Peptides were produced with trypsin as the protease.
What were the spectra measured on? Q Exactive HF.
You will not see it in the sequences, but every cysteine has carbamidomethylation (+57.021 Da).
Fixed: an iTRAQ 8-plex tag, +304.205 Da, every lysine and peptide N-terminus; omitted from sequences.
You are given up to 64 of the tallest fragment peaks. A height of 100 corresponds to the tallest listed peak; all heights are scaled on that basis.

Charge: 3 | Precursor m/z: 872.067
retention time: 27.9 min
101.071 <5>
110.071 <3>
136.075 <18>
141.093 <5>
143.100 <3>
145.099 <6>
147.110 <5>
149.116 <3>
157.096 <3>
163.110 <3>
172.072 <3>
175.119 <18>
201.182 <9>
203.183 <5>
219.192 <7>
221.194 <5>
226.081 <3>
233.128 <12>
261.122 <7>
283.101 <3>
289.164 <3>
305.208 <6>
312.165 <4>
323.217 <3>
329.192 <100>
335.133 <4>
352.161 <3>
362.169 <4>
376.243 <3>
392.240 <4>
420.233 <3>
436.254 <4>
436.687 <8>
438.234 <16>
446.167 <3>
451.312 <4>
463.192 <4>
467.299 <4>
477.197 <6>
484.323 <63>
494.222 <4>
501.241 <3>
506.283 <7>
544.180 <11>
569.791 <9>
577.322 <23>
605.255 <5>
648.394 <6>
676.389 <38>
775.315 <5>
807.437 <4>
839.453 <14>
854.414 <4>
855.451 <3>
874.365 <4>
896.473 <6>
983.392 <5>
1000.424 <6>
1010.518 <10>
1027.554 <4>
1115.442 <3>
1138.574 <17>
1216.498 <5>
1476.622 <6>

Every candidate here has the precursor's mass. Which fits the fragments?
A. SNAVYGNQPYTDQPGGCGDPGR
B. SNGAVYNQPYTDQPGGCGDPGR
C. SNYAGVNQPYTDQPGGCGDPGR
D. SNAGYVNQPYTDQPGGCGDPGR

A = SNAVYGNQPYTDQPGGCGDPGR.

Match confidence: high
Assignments: [(175.119, "y1 +R"), (329.192, "y3 +PG"), (501.241, "y5 +GD"), (775.315, "y8 +GGC"), (436.687, "y9++ +P"), (1000.424, "y10 +Q"), (1115.442, "y11 +D"), (1216.498, "y12 +T"), (1476.622, "y14 +PY"), (392.240, "b1 +S"), (506.283, "b2 +N"), (577.322, "b3 +A"), (676.389, "b4 +V"), (839.453, "b5 +Y"), (896.473, "b6 +G"), (1010.518, "b7 +N"), (1138.574, "b8 +Q"), (312.165, "y3-NH3"), (983.392, "y10-NH3"), (648.394, "a4"), (172.072, "int(GN)"), (233.128, "int(PY-CO)"), (261.122, "int(PY)"), (335.133, "int(YGN)"), (362.169, "int(PYT)"), (463.192, "int(YGNQ)"), (477.197, "int(PYTD)"), (544.180, "int(PGGCGD)"), (605.255, "int(PYTDQ)"), (101.071, "imm Q"), (136.075, "imm Y")]